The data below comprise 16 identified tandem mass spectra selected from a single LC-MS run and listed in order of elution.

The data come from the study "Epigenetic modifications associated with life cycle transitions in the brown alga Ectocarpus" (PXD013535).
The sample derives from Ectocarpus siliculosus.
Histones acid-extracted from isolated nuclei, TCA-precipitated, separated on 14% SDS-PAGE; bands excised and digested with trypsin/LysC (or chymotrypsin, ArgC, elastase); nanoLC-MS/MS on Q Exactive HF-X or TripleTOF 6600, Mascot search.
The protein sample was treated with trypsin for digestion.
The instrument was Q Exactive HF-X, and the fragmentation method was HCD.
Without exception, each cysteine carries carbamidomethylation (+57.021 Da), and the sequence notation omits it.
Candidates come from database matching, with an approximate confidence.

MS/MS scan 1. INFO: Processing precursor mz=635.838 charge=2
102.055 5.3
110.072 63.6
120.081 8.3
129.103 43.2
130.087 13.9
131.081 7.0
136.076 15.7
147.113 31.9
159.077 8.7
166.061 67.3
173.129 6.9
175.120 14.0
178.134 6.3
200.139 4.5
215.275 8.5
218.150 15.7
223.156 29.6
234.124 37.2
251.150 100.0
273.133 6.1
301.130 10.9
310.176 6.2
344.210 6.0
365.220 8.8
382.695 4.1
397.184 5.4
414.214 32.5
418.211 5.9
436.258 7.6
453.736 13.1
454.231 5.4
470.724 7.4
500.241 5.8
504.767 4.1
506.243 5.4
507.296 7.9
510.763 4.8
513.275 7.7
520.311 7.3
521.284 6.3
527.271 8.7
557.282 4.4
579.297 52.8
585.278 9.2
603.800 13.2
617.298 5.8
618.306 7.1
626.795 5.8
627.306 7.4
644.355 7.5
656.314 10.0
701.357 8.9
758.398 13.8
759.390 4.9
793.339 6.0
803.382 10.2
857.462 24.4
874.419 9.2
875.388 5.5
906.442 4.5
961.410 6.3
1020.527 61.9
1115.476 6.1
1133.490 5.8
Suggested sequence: IHYVNHAAFAK - 0.99
Explained intensity: 64%
Organism: Ectocarpus siliculosus
Ion assignments: Imm-H 110.07; Imm-F 120.08; y1-H2O 129.10; y1-NH3 130.09; Imm-Y 136.08; y1 147.11; y2-H2O 200.14; y2 218.15; a2 223.16; b2 251.15; int. HY-CO 273.13; int. HY 301.13; y3 365.22; b6²⁺ 382.70; b3 414.21; b7²⁺ 418.21; y4 436.26; b8²⁺ 453.74; y5 507.30; y9²⁺ 510.76; b4 513.28; b9²⁺ 527.27; y10²⁺ 579.30; y6 644.36; y7 758.40; y8 857.46; b8 906.44; y9 1020.53

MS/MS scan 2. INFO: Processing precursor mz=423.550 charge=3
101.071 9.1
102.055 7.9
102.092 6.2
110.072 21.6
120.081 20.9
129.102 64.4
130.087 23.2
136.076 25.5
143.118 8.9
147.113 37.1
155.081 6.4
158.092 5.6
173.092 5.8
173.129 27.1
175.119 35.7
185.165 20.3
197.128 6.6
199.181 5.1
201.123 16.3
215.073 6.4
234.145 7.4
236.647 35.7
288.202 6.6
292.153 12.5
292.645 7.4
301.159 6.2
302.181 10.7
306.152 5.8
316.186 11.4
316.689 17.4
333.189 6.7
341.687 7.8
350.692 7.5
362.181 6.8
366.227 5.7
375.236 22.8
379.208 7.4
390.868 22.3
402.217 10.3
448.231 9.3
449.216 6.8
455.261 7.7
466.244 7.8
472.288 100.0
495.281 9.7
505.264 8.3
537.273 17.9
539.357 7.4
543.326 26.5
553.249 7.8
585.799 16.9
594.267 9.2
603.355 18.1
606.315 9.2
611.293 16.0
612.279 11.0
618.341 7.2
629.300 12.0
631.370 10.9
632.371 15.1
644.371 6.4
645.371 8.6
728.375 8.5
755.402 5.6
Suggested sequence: M[+15.9949]DQFKPM[+15.9949]LVK - 0.90
Explained intensity: 24%
Organism: Ectocarpus siliculosus
Ion assignments: Imm-Q 101.07; Imm-F 120.08; y1-H2O 129.10; y1-NH3 130.09; y1 147.11; y5²⁺ 302.18; y6²⁺ 366.23; prec-CH4SO³⁺ 402.22; y8-NH3²⁺ 495.28; y5-CH4SO 539.36; b9-NH3²⁺ 553.25; y5 603.36
Probable co-eluting peptide: QIHSYVAPSLR, 3+, precursor 424.23. Ions: y1 175.12; y2 288.20; y3 375.24; b3 379.21; b4 466.24; y4 472.29; y5 543.33; b5 629.30; b6 728.38

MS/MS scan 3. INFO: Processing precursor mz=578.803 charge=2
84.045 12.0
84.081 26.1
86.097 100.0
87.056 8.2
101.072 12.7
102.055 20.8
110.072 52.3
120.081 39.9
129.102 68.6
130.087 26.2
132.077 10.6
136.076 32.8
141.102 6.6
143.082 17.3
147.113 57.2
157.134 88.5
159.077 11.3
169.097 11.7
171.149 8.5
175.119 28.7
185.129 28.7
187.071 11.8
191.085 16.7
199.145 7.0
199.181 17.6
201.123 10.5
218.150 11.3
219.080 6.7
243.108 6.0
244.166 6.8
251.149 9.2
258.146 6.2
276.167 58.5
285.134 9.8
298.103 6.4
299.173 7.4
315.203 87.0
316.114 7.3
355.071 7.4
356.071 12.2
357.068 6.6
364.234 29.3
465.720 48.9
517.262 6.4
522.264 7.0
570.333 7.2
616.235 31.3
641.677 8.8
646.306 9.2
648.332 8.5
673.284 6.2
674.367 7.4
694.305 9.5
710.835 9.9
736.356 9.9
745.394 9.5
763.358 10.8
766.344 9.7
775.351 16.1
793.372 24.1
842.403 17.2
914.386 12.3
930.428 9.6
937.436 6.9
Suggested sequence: LLHFESDPAK - 0.99
Explained intensity: 55%
Organism: Ectocarpus siliculosus
Ion assignments: Imm-E-H2O 84.05; Imm-K-NH3 84.08; Imm-L/I 86.10; Imm-E 102.06; Imm-H 110.07; Imm-F 120.08; y1-H2O 129.10; y1-NH3 130.09; int. PA-CO 141.10; y1 147.11; int. PA 169.10; a2 199.18; y2-NH3 201.12; y2 218.15; int. LH 251.15; int. HF 285.13; y3 315.20; b3 364.23; y8²⁺ 465.72; y5 517.26; y9²⁺ 522.26; y6 646.31; y7 793.37; b7 842.40; y8 930.43

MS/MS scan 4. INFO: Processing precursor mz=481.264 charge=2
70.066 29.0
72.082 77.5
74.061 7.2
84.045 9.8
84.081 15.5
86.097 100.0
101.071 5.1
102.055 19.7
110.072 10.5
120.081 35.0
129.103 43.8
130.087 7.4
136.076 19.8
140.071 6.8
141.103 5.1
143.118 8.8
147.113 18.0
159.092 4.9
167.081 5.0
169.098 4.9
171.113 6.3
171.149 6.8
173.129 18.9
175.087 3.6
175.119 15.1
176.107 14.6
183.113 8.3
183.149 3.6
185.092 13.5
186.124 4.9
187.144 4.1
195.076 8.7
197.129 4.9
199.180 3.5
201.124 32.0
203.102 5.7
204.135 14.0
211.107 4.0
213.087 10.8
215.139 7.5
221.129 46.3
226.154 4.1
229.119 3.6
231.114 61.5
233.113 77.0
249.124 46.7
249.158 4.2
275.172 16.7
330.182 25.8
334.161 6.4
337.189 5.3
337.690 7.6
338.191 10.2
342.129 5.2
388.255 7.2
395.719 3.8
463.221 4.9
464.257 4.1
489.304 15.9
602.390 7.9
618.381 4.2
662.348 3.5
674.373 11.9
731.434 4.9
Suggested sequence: ETELTLAGK - 0.99
Explained intensity: 31%
Organism: Ectocarpus siliculosus
Ion assignments: Imm-T 74.06; Imm-E-H2O 84.05; Imm-K-NH3 84.08; Imm-L/I 86.10; a1 102.06; y1-H2O 129.10; y1-NH3 130.09; y1 147.11; y2-H2O 186.12; a2 203.10; y2 204.14; b2-H2O 213.09; y3 275.17; b3-H2O 342.13; y4 388.26; y5 489.30; y6 602.39; y7 731.43

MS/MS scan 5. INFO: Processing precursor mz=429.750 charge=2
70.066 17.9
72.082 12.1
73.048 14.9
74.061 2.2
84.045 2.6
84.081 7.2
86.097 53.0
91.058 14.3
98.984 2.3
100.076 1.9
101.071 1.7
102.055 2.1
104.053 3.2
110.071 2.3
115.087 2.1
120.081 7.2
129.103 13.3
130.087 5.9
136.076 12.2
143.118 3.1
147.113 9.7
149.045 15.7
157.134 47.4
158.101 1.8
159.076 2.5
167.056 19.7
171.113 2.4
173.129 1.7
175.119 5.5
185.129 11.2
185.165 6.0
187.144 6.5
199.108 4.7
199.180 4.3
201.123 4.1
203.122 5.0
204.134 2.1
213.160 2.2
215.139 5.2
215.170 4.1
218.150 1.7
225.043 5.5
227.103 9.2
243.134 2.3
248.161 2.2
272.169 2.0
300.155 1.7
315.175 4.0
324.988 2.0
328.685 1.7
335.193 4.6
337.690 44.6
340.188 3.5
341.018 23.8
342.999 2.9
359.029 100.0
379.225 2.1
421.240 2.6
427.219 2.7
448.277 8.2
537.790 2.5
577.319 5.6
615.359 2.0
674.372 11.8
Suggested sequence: ALPELSTK - 0.99
Explained intensity: 44%
Organism: Ectocarpus siliculosus
Ion assignments: Imm-P 70.07; Imm-T 74.06; Imm-E-H2O 84.05; Imm-K-NH3 84.08; Imm-L/I 86.10; Imm-E 102.06; y1-H2O 129.10; y1-NH3 130.09; y1 147.11; a2 157.13; b2 185.13; y2 248.16; y6-H2O²⁺ 328.69; y3 335.19; y6²⁺ 337.69; int. LPE 340.19; prec-NH3²⁺ 421.24; int. PELS 427.22; y4 448.28; y5 577.32; y6 674.37

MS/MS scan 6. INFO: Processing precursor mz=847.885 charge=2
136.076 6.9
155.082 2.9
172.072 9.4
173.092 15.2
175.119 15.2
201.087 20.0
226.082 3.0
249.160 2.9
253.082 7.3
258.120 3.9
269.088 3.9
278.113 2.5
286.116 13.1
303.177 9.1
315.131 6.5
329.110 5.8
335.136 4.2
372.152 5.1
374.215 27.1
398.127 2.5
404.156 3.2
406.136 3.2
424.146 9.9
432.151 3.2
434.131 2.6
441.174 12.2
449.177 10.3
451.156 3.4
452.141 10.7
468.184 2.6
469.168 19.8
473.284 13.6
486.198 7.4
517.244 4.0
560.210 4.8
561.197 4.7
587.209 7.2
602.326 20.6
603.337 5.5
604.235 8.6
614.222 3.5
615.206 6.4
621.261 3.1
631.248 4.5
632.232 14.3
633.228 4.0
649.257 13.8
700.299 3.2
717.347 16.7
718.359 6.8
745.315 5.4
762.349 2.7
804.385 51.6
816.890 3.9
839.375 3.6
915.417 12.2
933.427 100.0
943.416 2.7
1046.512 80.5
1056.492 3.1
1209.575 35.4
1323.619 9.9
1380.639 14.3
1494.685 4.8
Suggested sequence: AENGNYIESDEVAQR - 0.99
Explained intensity: 80%
Organism: Ectocarpus siliculosus
Ion assignments: Imm-Y 136.08; int. NG 172.07; a2 173.09; y1 175.12; b2 201.09; int. NY 278.11; int. NGN 286.12; y2 303.18; b3 315.13; int. GNY 335.14; b4 372.15; y3 374.22; int. NGNY 449.18; b5-H2O 468.18; b5-NH3 469.17; y4 473.28; b5 486.20; y5 602.33; a6 621.26; b6-H2O 631.25; b6-NH3 632.23; b6 649.26; y6 717.35; b7-NH3 745.32; b7 762.35; y7 804.39; prec-NH3²⁺ 839.38; y8-H2O 915.42; y8 933.43; y9 1046.51; y10 1209.58; y11 1323.62; y12 1380.64; y13 1494.69

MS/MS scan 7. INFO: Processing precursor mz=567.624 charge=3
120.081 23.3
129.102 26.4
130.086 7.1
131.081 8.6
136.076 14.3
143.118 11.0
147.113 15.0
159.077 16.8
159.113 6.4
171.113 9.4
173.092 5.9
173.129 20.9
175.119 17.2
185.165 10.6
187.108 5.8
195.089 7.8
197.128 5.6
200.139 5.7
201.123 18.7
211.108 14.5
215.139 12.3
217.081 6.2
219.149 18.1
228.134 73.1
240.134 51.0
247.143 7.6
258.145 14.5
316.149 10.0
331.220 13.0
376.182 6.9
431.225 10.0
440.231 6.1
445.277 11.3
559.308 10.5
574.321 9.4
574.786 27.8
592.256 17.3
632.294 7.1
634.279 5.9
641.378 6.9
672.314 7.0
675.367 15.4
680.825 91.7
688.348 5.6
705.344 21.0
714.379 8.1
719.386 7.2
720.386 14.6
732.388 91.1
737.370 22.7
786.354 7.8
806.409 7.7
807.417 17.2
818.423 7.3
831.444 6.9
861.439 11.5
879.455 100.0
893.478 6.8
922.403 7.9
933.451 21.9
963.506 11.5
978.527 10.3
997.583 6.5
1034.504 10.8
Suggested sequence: VQIPDSASNTELDRR - 0.90
Explained intensity: 26%
Organism: Ectocarpus siliculosus
Ion assignments: y1 175.12; a2 200.14; b2-NH3 211.11; b2 228.13; y2 331.22; y10²⁺ 574.79; y11²⁺ 632.29; y12-NH3²⁺ 672.31; y12²⁺ 680.83; y13²⁺ 737.37

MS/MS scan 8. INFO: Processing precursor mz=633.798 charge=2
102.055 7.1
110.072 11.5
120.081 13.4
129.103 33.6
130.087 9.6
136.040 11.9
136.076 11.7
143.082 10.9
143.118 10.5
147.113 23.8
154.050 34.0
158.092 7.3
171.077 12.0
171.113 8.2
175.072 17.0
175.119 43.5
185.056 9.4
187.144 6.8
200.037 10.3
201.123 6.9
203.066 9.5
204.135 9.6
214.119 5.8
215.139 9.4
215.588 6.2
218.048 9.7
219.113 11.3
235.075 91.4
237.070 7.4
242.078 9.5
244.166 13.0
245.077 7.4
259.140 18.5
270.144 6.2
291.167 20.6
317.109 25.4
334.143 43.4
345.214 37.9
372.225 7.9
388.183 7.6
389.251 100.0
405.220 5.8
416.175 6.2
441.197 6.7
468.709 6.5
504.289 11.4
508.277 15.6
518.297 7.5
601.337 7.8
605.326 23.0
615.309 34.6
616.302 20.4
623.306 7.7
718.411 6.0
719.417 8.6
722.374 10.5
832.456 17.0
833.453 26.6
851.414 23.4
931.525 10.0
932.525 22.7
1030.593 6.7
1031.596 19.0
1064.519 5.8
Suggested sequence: DSGGVEVDYPTK - 0.99
Explained intensity: 26%
Organism: Ectocarpus siliculosus
Ion assignments: Imm-E 102.06; y1-H2O 129.10; y1-NH3 130.09; Imm-Y 136.08; y1 147.11; a2 175.07; b2-H2O 185.06; b2 203.07; int. GGV 214.12; b3-H2O 242.08; b4 317.11; y3 345.21; a5 388.18; b5 416.18; y4 508.28; y5 623.31; y6 722.37; y7 851.41; y10 1064.52

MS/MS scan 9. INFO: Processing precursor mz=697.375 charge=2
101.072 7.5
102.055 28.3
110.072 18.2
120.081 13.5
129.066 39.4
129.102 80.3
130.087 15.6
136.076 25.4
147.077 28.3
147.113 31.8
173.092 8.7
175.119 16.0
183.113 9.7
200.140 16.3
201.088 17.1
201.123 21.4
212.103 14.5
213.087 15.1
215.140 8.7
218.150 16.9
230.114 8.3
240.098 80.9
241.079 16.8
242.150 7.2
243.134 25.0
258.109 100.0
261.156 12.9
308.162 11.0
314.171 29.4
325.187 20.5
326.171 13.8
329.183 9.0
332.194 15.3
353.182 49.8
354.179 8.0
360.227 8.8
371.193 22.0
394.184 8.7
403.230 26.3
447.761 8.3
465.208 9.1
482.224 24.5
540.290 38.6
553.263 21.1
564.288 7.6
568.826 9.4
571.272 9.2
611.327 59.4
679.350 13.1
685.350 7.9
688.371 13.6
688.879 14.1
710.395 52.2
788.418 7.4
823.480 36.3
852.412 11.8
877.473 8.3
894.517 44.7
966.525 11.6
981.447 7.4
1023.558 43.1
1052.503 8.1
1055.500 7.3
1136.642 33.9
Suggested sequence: EQLEALVAHANAK - 0.99
Explained intensity: 76%
Organism: Ectocarpus siliculosus
Ion assignments: Imm-Q 101.07; a1 102.06; Imm-H 110.07; y1-H2O 129.10; y1-NH3 130.09; y1 147.11; int. EA-CO 173.09; y2-H2O 200.14; int. EA 201.09; y2-NH3 201.12; int. LE-CO 215.14; y2 218.15; a2 230.11; b2-H2O 240.10; b2-NH3 241.08; int. QL 242.15; int. LE 243.13; b2 258.11; int. LEA 314.17; y3 332.19; b3-H2O 353.18; b3 371.19; int. AHAN 394.18; y4 403.23; y9²⁺ 447.76; b4-H2O 482.22; y5 540.29; b5-H2O 553.26; y11²⁺ 568.83; b5 571.27; y6 611.33; prec-H2O²⁺ 688.37; prec-H2O²⁺+i 688.88; y7 710.40; y8 823.48; y9 894.52; y10 1023.56; y11 1136.64

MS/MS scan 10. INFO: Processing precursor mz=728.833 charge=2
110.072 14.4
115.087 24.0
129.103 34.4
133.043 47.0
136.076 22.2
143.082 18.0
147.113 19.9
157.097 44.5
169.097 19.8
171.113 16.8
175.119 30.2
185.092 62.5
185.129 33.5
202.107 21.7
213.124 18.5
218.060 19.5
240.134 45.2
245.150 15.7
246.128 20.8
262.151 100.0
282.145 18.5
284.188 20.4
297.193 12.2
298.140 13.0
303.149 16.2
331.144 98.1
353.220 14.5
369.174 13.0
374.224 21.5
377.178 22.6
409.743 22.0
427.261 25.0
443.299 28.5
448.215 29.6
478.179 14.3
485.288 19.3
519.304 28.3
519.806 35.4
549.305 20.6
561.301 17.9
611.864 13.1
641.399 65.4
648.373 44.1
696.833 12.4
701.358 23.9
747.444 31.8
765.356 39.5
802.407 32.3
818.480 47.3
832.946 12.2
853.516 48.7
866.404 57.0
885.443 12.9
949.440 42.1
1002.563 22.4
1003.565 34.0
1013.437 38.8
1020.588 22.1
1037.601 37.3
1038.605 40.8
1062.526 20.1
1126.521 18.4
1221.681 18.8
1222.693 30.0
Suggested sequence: IGCLM[+15.9949]TGM[+15.9949]IADSR - 0.99
Explained intensity: 36%
Organism: Ectocarpus siliculosus
Ion assignments: Imm-C(cam) 133.04; b2 171.11; y1 175.12; y2 262.15; a3 303.15; b3 331.14; y3 377.18; y4 448.22; int. GCLM[+15.9949] 478.18; y5 561.30; prec-CH4SO²⁺ 696.83; y7-CH4SO 701.36; y7 765.36; y8-CH4SO 802.41; y8 866.40; y9-CH4SO 949.44; y9 1013.44; y10-CH4SO 1062.53; y10 1126.52

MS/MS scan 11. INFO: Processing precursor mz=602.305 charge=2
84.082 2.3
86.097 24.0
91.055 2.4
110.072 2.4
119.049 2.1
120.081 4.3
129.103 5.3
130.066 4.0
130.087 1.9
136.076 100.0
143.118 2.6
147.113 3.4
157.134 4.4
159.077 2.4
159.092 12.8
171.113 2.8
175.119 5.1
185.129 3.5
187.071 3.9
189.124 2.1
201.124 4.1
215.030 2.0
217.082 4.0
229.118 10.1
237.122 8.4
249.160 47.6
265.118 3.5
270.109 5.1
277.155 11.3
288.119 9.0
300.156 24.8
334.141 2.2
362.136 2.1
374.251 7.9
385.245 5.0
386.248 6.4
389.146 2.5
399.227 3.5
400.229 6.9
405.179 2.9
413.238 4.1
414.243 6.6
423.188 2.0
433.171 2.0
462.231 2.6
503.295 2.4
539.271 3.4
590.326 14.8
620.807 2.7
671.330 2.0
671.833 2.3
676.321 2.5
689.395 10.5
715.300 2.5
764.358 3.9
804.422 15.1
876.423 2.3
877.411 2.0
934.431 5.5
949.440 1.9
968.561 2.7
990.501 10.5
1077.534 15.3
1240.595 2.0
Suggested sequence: VGLGDEEVMVR - 0.90
Explained intensity: 9%
Organism: Ectocarpus siliculosus
Ion assignments: Imm-L/I 86.10; a2 129.10; y1 175.12; y7 877.41; y8 934.43
Probable co-eluting peptide: YLADTYSWDVSEARK, 3+, precursor 601.96. Ions: y1 147.11; b2 277.16; y3 374.25; y4 503.30; y5 590.33; y6 689.40; y7 804.42; y8 990.50; y9 1077.53; y10 1240.60

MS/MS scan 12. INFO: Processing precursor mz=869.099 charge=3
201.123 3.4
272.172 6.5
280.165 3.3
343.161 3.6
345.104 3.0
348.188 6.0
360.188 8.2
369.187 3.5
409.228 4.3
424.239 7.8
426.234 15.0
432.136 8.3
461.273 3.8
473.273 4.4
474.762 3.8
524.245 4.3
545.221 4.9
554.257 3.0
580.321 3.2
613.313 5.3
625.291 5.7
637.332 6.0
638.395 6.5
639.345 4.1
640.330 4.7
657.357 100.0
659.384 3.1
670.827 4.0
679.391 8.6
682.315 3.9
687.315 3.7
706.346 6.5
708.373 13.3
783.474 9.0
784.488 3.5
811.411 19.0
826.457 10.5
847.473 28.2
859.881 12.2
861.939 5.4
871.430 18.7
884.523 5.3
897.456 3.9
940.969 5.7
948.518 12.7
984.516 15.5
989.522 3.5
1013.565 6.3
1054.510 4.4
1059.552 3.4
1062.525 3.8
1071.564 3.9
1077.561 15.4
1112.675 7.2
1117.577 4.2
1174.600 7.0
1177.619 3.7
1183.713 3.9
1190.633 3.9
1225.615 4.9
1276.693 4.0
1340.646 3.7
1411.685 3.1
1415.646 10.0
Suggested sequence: GITHDLAYLSNDDIETPTAM[+15.9949]VGKK - 0.90
Explained intensity: 34%
Organism: Ectocarpus siliculosus
Ion assignments: int. NDD 345.10; y8²⁺ 424.24; int. SNDD 432.14; int. LAYL 461.27; y9²⁺ 474.76; b5 524.25; b6 637.33; b7 708.37; y8-CH4SO 783.47; y8 847.47; b8 871.43; y9-CH4SO 884.52; y9 948.52; b9 984.52; y10-CH4SO 1013.57; y10-H2O 1059.55; y10 1077.56; b13 1415.65

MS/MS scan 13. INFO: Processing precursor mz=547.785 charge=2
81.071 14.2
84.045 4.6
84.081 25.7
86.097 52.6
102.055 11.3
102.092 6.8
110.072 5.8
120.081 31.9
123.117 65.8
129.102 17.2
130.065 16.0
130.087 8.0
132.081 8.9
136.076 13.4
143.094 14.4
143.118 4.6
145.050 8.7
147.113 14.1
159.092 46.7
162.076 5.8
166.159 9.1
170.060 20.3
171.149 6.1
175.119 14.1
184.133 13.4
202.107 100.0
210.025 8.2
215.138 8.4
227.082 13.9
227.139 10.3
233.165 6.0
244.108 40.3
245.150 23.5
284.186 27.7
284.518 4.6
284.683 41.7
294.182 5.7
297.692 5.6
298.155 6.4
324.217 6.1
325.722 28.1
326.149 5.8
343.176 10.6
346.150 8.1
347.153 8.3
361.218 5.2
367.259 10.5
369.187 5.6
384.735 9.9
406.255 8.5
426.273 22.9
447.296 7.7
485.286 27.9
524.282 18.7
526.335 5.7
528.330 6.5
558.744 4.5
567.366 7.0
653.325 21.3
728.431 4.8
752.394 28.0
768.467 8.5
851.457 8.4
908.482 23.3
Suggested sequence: WGVVEYVSR - 0.99
Explained intensity: 24%
Organism: Ectocarpus siliculosus
Ion assignments: Imm-E-H2O 84.05; Imm-E 102.06; Imm-Y 136.08; Imm-W 159.09; y1 175.12; b2 244.11; b3 343.18; y3 361.22; y4 524.28; y5 653.33; y6 752.39; y7 851.46; y8 908.48

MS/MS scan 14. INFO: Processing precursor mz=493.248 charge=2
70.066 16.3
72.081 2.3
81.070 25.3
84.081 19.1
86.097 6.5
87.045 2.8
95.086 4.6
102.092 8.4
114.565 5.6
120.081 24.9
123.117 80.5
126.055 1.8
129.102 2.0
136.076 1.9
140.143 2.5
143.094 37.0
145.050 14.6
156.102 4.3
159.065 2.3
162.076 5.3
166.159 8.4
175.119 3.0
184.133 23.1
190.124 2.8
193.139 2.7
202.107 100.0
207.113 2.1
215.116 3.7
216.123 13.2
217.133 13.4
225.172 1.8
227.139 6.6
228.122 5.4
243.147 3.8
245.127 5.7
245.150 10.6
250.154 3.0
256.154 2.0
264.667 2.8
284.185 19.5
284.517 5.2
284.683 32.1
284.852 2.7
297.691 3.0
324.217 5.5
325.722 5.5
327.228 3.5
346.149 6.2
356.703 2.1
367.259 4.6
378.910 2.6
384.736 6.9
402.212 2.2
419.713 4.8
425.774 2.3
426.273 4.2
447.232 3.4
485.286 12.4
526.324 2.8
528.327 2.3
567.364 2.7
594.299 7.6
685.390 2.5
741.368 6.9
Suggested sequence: FPFFSNAR - 0.90
Explained intensity: 14%
Organism: Ectocarpus siliculosus
Ion assignments: Imm-P 70.07; Imm-F 120.08; y1 175.12; y4-H2O²⁺ 215.12; a2 217.13; b2 245.13; y7²⁺ 419.71; y4 447.23; y5 594.30; y6 741.37

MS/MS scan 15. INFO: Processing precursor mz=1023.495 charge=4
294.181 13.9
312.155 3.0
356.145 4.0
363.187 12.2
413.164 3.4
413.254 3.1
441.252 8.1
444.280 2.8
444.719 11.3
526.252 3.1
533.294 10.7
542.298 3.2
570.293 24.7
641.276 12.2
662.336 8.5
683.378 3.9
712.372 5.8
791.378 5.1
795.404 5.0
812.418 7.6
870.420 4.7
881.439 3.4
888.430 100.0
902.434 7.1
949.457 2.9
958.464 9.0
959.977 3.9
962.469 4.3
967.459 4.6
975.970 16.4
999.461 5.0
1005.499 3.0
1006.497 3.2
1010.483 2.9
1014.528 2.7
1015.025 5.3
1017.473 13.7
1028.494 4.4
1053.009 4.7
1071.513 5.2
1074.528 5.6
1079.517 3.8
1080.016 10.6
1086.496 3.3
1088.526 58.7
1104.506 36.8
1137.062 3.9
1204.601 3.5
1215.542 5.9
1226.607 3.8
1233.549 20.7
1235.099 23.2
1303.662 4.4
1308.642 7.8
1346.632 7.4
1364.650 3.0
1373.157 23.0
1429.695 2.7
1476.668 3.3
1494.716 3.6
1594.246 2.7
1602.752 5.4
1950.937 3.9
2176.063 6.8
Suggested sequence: NRKPTDYSIEVNTNGNFPGAPPVFELESEPEEGIDTK - 0.99
Explained intensity: 81%
Organism: Ectocarpus siliculosus
Ion assignments: int. PPV 294.18; int. EPE 356.15; y3 363.19; int. PEEG 413.16; int. PPVF 441.25; y8²⁺ 444.72; int. PEEGI 526.25; y5 533.29; int. PPVFE 570.29; int. PEEGID 641.28; y6 662.34; int. PPVFEL 683.38; b6 712.37; y7 791.38; y8-H2O 870.42; y8 888.43; b16²⁺ 902.43; y17-H2O²⁺ 949.46; y17²⁺ 958.46; b8 962.47; b17-NH3²⁺ 967.46; b17²⁺ 975.97; y9-H2O 999.46; y9 1017.47; b19²⁺ 1053.01; b20-H2O²⁺ 1079.52; b20-NH3²⁺ 1080.02; y10-H2O 1086.50; b20²⁺ 1088.53; y10 1104.51; b10 1204.60; y11-H2O 1215.54; b23-NH3²⁺ 1226.61; y11 1233.55; b11 1303.66; b24²⁺ 1308.64; y12 1346.63; b25-NH3²⁺ 1364.65; b25²⁺ 1373.16; b17 1950.94

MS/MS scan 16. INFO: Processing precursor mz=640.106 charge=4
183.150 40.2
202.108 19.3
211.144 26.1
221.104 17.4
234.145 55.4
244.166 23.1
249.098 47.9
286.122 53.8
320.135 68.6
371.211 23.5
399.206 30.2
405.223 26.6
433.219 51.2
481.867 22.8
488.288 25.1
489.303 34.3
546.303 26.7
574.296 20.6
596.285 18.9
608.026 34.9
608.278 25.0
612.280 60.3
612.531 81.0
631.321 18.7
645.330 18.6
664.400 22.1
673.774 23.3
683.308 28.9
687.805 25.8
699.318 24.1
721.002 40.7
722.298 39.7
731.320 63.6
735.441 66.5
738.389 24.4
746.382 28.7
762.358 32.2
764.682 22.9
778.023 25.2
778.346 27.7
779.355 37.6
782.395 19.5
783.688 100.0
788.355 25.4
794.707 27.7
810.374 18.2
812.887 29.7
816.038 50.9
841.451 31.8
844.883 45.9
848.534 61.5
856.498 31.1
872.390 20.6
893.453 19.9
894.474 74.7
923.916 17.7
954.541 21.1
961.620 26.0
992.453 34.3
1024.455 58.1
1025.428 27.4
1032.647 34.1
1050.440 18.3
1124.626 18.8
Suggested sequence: VAAAIADKDVGILVNNVGVSYPFPK - 0.90
Explained intensity: 8%
Organism: Ectocarpus siliculosus
Ion assignments: y2 244.17; y4 488.29; y6 738.39; y8 894.47; b10 954.54; b12 1124.63